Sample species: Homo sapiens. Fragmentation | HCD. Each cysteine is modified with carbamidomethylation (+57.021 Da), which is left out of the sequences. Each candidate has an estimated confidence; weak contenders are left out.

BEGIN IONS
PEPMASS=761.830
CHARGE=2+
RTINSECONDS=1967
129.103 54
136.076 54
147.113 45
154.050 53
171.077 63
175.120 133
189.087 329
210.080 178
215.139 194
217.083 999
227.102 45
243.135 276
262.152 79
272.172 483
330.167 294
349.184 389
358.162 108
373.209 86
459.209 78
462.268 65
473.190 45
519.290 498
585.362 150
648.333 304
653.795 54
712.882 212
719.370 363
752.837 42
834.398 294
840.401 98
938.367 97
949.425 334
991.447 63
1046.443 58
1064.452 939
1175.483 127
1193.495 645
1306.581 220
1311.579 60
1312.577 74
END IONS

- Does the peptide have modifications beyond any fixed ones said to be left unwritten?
  No, nothing to report.

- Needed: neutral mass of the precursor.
  The value is 1521.645 Da, the product of (m/z − 1.00728) and 2.

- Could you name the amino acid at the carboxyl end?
  R, that is, arginine.

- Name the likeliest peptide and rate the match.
  SELEDDDAEGLSSR
Reliability: near certain, 99%

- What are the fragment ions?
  {"175.120": "y1", "189.087": "a2", "215.139": "int EL-CO", "217.083": "b2", "243.135": "int EL", "262.152": "y2", "330.167": "b3", "349.184": "y3", "358.162": "int LED", "459.209": "b4", "462.268": "y4", "473.190": "int LEDD", "519.290": "y5", "648.333": "y6", "653.795": "y12(2+)", "719.370": "y7", "834.398": "y8", "949.425": "y9", "1046.443": "y10-H2O", "1064.452": "y10", "1175.483": "y11-H2O", "1193.495": "y11", "1306.581": "y12"}

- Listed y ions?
  y1, y2, y3, y4, y5, y6, y7, y8, y9, y10, y11 and y12.

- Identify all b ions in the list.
  b2, b3 and b4.

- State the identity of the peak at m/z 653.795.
  At m/z 653.795 the ion is y12(2+), which denotes the last 12 residues (LEDDDAEGLSSR), charge 2+.

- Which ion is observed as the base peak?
  m/z 217.083, ion b2, the first 2 residues (SE), charge 1+.